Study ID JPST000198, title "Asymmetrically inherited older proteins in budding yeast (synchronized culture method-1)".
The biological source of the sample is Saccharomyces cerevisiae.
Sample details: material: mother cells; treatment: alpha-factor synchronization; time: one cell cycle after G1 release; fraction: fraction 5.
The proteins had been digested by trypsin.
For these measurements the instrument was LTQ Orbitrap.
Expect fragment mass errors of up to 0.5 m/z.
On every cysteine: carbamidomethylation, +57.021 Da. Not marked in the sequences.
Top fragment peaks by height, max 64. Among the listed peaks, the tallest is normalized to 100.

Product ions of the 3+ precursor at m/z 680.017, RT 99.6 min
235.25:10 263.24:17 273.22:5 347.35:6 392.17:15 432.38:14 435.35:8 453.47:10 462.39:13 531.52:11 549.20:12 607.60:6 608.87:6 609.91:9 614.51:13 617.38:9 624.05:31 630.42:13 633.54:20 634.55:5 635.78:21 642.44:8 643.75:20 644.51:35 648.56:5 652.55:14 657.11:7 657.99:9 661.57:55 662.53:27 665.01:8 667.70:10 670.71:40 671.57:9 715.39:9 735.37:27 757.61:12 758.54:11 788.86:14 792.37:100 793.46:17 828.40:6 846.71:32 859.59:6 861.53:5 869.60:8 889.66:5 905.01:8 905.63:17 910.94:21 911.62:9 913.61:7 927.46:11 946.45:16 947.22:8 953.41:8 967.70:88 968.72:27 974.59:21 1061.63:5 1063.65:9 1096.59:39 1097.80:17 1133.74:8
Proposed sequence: SGKPFIAGFDLIGCIDEAK (prob. 99%)
Modified residues: only the fixed ones
Bond coverage: 8 of 18
Source protein: Proteasome subunit beta type-3 (PUP3, P25451)
Organism: Saccharomyces cerevisiae
Measured neutral mass: 2037.029 Da
Residues the ladder does not order: S1-K3, P4-I6, A7-I12, C14-I15
Assigned peaks: 347.35 = y3+, 462.39 = y4+, 735.37 = y6+, 792.37 = y7+, 273.22 = b3+, 630.42 = b6+, 624.05 = b12++, 652.55 = b13++, 788.86 = b15++, 846.71 = b16++, 910.94 = b17++, 946.45 = b18++, 453.47 = b9++ or y8++, 905.63 = b9+ or y8+, 793.46 = y7+ isotope